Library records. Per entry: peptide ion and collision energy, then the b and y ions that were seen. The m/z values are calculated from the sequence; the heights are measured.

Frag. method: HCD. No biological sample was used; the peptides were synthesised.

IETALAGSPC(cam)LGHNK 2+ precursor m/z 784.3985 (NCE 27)
(147.113 5) [y1],(243.134 23) [b2],(261.156 7) [y2],(344.182 13) [b3],(398.215 5) [y3],(415.219 28) [b4]
(455.236 12) [y4],(520.751 4) [y10 2+],(528.303 19) [b5],(568.320 3) [y5],(577.293 6) [y11 2+],(599.340 10) [b6]
(612.811 9) [y12 2+],(656.361 3) [b7],(663.335 30) [y13 2+],(711.346 2) [b14 2+],(727.856 6) [y14 2+],(743.393 4) [b8]
(825.404 50) [y7],(912.436 21) [y8],(969.457 100) [y9],(1040.494 93) [y10],(1153.578 35) [y11],(1224.615 12) [y12]
(1307.641 7) [b13],(1325.663 11) [y13]

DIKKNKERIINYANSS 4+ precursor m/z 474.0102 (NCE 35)
(106.050 70) [y1],(193.082 30) [y2],(229.118 5) [b2],(357.213 2) [b3],(364.227 2) [b6 2+],(413.591 6) [b10 3+]
(451.605 63) [b11 3+],(485.308 4) [b4],(505.960 36) [b12 3+],(506.799 4) [b8 2+],(529.639 18) [b13 3+],(563.341 10) [b9 2+]
(567.653 6) [b14 3+],(596.664 2) [b15 3+],(599.351 2) [b5],(619.883 14) [b10 2+],(676.904 100) [b11 2+],(727.446 1) [b6]
(758.436 52) [b12 2+],(793.954 28) [b13 2+],(850.976 9) [b14 2+]

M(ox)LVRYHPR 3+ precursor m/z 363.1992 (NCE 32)
(175.119 100) [y1],(205.119 4) [y3 2+],(261.127 6) [b2],(272.172 58) [y2],(364.701 11) [y5 2+],(409.231 17) [y3]
(414.235 45) [y6 2+],(470.777 17) [y7 2+],(572.294 10) [y4],(679.360 7) [b5]

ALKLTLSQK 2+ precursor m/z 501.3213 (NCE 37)
(147.113 31) [y1],(185.128 20) [b2],(275.171 17) [y2],(313.223 5) [b3],(362.203 62) [y3],(409.261 33) [y7 2+]
(426.307 24) [b4],(465.803 6) [y8 2+],(475.287 28) [y4],(527.355 8) [b5],(576.335 79) [y5],(640.439 4) [b6]
(689.419 100) [y6],(727.471 3) [b7],(817.514 49) [y7],(930.598 2) [y8]

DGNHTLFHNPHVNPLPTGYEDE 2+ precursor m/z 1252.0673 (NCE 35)
(148.060 19) [y1],(173.056 5) [b2],(263.087 18) [y2],(392.130 9) [y3],(424.158 44) [b4],(525.205 79) [b5]
(555.193 5) [y4],(635.789 19) [b11 2+],(638.289 51) [b6],(685.323 12) [b12 2+],(685.815 5) [y12 2+],(713.262 12) [y6]
(734.341 16) [y13 2+],(742.345 31) [b13 2+],(785.358 44) [b7],(791.363 16) [y14 2+],(810.315 100) [y7],(847.413 12) [b15 2+]
(922.417 29) [b8],(923.399 30) [y8],(1020.452 19) [y9],(1036.459 46) [b9],(1134.495 5) [y10]

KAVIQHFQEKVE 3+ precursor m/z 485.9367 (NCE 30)
(148.060 82) [y1],(200.139 18) [b2],(247.129 52) [y2],(299.208 12) [b3],(339.208 30) [b6 2+],(375.224 21) [y3]
(390.200 9) [y6 2+],(412.292 12) [b4],(412.742 12) [b7 2+],(458.730 33) [y7 2+],(504.266 21) [y4],(522.759 12) [y8 2+]
(540.350 21) [b5],(541.293 39) [b9 2+],(579.301 39) [y9 2+],(605.341 33) [b10 2+],(628.835 70) [y10 2+],(632.325 42) [y5]
(654.875 24) [b11 2+],(664.354 100) [y11 2+],(677.409 21) [b6],(779.393 27) [y6],(916.452 21) [y7],(1044.511 6) [y8]
(1081.579 18) [b9]

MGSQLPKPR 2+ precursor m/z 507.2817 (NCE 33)
(175.119 4) [y1],(189.069 9) [b2],(249.163 1) [y4 2+],(272.172 12) [y2],(276.101 5) [b3],(305.705 2) [y5 2+]
(369.735 3) [y6 2+],(400.267 3) [y3],(404.160 11) [b4],(413.251 11) [y7 2+],(441.761 17) [y8 2+],(497.319 100) [y4]
(517.244 6) [b5],(610.404 22) [y5],(738.462 8) [y6],(825.494 7) [y7],(882.516 19) [y8]